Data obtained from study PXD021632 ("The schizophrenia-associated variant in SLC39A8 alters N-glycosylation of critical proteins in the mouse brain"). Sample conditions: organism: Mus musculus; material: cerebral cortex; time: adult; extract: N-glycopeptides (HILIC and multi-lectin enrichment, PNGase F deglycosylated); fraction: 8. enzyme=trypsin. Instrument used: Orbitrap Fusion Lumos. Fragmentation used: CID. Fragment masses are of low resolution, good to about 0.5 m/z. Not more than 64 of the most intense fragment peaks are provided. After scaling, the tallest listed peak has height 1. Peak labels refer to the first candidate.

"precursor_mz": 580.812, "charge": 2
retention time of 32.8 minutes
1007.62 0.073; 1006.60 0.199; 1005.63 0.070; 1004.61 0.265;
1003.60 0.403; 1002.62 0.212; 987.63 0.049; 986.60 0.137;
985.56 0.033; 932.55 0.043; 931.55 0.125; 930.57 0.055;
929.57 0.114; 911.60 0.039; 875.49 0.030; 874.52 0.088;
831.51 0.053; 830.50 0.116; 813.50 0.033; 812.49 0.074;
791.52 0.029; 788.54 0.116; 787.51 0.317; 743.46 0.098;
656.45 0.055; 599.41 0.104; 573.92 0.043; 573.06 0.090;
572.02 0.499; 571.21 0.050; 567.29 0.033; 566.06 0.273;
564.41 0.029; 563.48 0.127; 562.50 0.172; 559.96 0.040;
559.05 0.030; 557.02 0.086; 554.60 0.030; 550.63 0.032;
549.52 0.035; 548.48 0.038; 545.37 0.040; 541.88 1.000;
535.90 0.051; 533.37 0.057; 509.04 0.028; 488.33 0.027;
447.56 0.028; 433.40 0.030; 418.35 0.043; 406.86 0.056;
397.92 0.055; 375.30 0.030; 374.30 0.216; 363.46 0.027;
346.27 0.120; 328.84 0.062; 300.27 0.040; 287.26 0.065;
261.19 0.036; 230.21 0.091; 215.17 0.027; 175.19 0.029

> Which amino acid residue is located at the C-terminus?
That is arginine (R).

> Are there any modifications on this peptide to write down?
Yes, the peptide bears a TMT 6/10/11-plex tag on the N-terminus.

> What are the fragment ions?
y1 +R	175.19
y4 +SVG	418.35
y6 +GS	562.50
y8 +PQ	787.51
y9 +S	874.52
b1 +[+229.1629]-G	287.26
b2 +S	374.30
b4 +PQ	599.41
b5 +G	656.45
b6 +S	743.46
b7 +S	830.50
b8 +V	929.57
b9 +G	986.60
y2-NH3	215.17
y5-NH3	488.33
y6-NH3	545.37
b7-H2O	812.49
b8-H2O	911.60
a2	346.27
p-H2O++	572.02
b2 M+1	375.30
y8 M+1	788.54
b7 M+1	831.51
y9 M+1	875.49
b8 M+1	930.57
b9 M+1	987.63

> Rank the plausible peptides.
  [+229.1629]-GSPQGSSVGR | 99%